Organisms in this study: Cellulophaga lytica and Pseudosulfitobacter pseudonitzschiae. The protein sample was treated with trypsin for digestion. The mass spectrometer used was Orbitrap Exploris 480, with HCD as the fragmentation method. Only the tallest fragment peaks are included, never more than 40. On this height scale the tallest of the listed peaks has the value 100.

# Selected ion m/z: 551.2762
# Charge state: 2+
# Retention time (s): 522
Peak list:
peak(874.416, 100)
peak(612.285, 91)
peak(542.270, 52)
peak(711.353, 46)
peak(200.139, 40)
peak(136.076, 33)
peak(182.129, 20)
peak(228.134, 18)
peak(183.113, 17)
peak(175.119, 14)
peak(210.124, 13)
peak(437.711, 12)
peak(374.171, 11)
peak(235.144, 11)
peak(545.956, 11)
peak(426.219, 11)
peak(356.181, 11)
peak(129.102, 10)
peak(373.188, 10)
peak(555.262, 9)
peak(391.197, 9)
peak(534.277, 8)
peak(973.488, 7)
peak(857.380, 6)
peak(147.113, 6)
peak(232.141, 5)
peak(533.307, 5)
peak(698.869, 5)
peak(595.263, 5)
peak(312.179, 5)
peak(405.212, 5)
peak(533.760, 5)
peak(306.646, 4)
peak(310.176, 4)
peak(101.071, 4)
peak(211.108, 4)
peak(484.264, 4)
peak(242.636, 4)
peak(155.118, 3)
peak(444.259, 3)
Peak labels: 175.12 y1 +R | 312.18 y2 +H | 426.22 y3 +N | 555.26 y4 +E | 612.29 y5 +G | 306.65 y5^2+ | 711.35 y6 +V | 356.18 y6^2+ | 874.42 y7 +Y | 437.71 y7^2+ | 973.49 y8 +V | 228.13 b2 +QV | 391.20 b3 +Y | 595.26 y5-NH3 | 857.38 y7-NH3 | 210.12 b2-H2O | 211.11 b2-NH3 | 373.19 b3-H2O | 374.17 b3-NH3 | 101.07 a1 | 200.14 a2 | 542.27 parent-H2O^2+ | 136.08 immonium Y
Suggested sequence: QVYVGENHR, near certain
Monoisotopic mass: 1100.5363 Da
Error: +1.4 ppm
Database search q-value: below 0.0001
Protein match: Citrate synthase (Celly_2176, F0RF22)
Location: 411-419
Organism: Cellulophaga lytica
Observed mass: 1100.538 Da